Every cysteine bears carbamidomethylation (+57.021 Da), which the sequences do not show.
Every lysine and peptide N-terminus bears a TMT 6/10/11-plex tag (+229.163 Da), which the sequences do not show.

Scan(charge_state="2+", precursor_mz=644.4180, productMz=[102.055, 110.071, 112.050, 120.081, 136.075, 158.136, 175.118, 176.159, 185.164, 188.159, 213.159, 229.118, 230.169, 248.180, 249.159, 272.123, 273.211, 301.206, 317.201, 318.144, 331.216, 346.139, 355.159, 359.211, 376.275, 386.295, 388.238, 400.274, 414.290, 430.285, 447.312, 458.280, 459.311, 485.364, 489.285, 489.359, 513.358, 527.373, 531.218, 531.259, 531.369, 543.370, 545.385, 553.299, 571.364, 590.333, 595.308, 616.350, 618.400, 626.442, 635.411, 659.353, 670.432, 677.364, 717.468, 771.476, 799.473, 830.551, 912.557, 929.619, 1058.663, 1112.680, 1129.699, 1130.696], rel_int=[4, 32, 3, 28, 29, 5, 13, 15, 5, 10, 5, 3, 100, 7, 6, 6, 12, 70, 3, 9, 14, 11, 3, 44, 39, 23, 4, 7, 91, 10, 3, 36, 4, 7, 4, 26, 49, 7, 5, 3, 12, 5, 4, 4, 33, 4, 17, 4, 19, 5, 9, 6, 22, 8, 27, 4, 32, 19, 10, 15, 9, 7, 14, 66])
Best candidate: EVIVELK 50% or EVLVEIK 50%
The sequence fits with Ile and with Leu.
Observed mass: 1286.821 Da
Peaks accounted for for the first candidate: 230.169 (whole tag), 359.211 (b1), 376.275 (y1), 458.280 (b2), 571.364 (b3), 799.473 (b5), 717.468 (y4), 489.359 (y2), 670.432 (b4), 618.400 (y3), 830.551 (y5), 929.619 (y6), 331.216 (a1), 430.285 (a2), 912.557 (b6), 635.411 (p-H2O++), 543.370 (a3), 102.055 (immonium E), 771.476 (a5)

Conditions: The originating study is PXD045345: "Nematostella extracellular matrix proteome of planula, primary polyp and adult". The sample derives from Nematostella vectensis. The sample: material: decellularized mesoglea (extracellular matrix). Proteins were cut into peptides with trypsin. Which instrument? Q Exactive.